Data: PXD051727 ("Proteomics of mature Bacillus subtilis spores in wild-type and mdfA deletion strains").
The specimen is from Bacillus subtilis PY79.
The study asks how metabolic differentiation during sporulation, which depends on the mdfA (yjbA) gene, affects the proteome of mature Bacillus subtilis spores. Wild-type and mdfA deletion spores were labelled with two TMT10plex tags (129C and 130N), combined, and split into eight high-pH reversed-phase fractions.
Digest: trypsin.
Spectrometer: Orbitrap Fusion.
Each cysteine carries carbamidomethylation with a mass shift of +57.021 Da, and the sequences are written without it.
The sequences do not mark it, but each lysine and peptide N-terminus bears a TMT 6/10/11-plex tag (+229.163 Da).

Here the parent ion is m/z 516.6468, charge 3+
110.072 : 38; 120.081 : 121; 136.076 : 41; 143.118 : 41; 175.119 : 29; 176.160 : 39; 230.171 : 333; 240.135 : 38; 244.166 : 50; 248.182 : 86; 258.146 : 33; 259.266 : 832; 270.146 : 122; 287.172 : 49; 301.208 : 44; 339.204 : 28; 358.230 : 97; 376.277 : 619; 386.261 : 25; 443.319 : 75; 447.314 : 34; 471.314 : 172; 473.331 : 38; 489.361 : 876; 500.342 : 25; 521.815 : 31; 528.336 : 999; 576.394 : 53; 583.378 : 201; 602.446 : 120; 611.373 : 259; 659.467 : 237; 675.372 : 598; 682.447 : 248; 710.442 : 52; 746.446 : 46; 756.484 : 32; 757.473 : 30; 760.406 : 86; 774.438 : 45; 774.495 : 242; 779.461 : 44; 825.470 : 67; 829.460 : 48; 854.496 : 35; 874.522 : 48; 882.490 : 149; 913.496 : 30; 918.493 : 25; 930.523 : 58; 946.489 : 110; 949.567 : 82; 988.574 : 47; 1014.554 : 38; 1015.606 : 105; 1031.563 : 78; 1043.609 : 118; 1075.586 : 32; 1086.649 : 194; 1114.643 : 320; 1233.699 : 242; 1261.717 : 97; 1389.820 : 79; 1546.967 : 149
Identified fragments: 230.171 (intact tag) | 301.208 (b1) | 358.230 (b2) | 376.277 (y1) | 443.319 (a3) | 471.314 (b3) | 489.361 (y2) | 500.342 (a4) | 528.336 (b4) | 602.446 (y3) | 611.373 (b5-CH4SO) | 659.467 (y4) | 675.372 (b5) | 710.442 (b6-CH4SO) | 746.446 (a6) | 756.484 (y5-H2O) | 757.473 (y5-NH3) | 774.438 (b6) | 774.495 (y5) | 825.470 (b7-CH4SO) | 882.490 (b8-CH4SO) | 918.493 (a8) | 946.489 (b8)
Rank 1: AGLGM[+15.9949]VDGILK
ID confidence: very high
Mods: oxidation on M5; Formula: C63[13C]8H124N14[15N]2O19S; Precursor neutral mass: 1546.919 Da